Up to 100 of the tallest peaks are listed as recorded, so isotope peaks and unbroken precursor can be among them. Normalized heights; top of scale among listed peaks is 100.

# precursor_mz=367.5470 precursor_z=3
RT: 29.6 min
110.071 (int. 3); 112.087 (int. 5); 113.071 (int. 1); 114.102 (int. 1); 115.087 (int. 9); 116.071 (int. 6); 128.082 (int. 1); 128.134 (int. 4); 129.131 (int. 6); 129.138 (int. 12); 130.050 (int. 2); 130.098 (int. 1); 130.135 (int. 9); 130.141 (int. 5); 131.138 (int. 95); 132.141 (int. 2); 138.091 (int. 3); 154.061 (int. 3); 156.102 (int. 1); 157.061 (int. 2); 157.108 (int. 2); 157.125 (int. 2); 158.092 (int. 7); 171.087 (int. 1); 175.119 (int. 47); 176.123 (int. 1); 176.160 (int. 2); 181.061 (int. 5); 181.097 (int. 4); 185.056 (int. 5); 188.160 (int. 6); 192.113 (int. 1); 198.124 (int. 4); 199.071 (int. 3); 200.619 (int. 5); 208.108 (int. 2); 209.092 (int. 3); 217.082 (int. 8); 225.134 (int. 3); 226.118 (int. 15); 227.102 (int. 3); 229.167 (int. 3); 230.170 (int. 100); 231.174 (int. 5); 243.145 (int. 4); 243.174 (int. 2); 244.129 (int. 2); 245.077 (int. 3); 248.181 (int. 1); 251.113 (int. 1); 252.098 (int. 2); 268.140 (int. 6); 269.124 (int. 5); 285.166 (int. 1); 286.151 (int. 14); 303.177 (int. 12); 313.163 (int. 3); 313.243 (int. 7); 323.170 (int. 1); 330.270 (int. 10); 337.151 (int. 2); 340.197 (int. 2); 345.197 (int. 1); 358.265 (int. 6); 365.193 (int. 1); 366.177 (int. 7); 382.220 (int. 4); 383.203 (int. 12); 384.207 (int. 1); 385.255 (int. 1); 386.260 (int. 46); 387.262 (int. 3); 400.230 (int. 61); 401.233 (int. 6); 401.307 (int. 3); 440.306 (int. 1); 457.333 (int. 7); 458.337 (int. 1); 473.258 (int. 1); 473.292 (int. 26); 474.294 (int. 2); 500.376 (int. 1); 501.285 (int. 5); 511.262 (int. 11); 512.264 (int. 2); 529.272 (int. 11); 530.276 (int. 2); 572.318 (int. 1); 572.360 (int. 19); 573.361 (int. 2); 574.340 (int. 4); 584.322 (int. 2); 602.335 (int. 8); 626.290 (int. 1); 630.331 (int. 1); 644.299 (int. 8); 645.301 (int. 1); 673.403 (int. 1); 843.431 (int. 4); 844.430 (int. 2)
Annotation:
175.119  y1
303.177  y2
400.230  y3
200.619  y3^2
529.272  y4
644.299  y5
501.285  y6^2
457.333  b2
229.167  b2^2
572.360  b3
157.108  y1-H2O
158.092  y1-NH3
285.166  y2-H2O
286.151  y2-NH3
382.220  y3-H2O
383.203  y3-NH3
511.262  y4-H2O
626.290  y5-H2O
440.306  b2-NH3
584.322  K(+229.16)DE-H2O internal
602.335  K(+229.16)DE internal
112.087  Imm-R-NH3
230.170  intact tag
128.134  reporter ion
129.131  reporter ion
129.138  reporter ion
130.135  reporter ion
130.141  reporter ion
131.138  reporter ion
132.141  reporter ion isotope
176.123  y1 isotope
231.174  intact tag isotope
384.207  y3-NH3 isotope
401.233  y3 isotope
458.337  b2 isotope
512.264  y4-H2O isotope
530.276  y4 isotope
573.361  b3 isotope
645.301  y5 isotope
Likeliest peptide: VK(+229.16)DEPQR (99%)
Formula: C44[13C]4H82N13[15N]O15 | Calculated monoisotopic mass: 1099.6189 Da | Error: +0.3 ppm | Matched intensity: 65% | Bond coverage: 6 of 6 | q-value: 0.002 | Order not fixed by the main ion series: none

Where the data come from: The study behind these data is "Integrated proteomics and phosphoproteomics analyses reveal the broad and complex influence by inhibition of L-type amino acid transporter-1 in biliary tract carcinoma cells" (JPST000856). The specimen is from Homo sapiens. The sample: strain: KKU-100; material: biliary tract cancer cells; extract: whole proteome. Digested with trypsin. The spectra were recorded on Q Exactive.